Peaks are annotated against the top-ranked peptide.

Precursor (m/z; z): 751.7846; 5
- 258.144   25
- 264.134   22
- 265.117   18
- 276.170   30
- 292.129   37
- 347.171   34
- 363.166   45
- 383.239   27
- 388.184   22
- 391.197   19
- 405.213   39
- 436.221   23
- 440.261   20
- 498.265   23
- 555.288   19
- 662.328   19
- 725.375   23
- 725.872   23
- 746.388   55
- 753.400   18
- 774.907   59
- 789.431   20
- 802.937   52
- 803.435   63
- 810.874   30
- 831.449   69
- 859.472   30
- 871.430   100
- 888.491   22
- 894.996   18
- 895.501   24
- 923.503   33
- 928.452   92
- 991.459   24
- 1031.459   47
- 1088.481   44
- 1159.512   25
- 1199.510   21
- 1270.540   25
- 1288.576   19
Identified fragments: 383.24 [y3], 498.27 [y4], 871.43 [y7], 436.22 [y7^2], 1031.46 [y8], 1159.51 [y9], 276.17 [b2], 391.20 [b3], 725.38 [b12^2], 774.91 [b13^2], 831.45 [b14^2], 923.50 [b16^2], 1270.54 [y10-17], 347.17 [int. FAQ], 363.17 [int. AQY], 405.21 [int. QYL], 725.87 [b12^2 iso1]
Possible sequences:
#1 FKDLGEENFK(cam)ALVLIAFAQYLQQC(cam)PFEDHVK (prob. 0.10)
#2 FKDLGEENFKALVLIAFAQYLQQC(cam)PFEDH(cam)VK (prob. 0.05)
#3 FKDLGE(cam)ENFKALVLIAFAQYLQQC(cam)PFEDHVK (prob. 0.05)
#4 FKDLGEE(cam)NFKALVLIAFAQYLQQC(cam)PFEDHVK (prob. 0.05)
Same sequence; the site is what is uncertain.
Precursor neutral mass: 3753.887 Da

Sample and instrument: The material is from Homo sapiens. Experimental condition: material: Achilles tendon biopsy; clinical group: acute Achilles tendon rupture; method: C18 nanoLC, Q Exactive HF, data-dependent HCD. The proteins underwent trypsin digestion. Fragmented using HCD.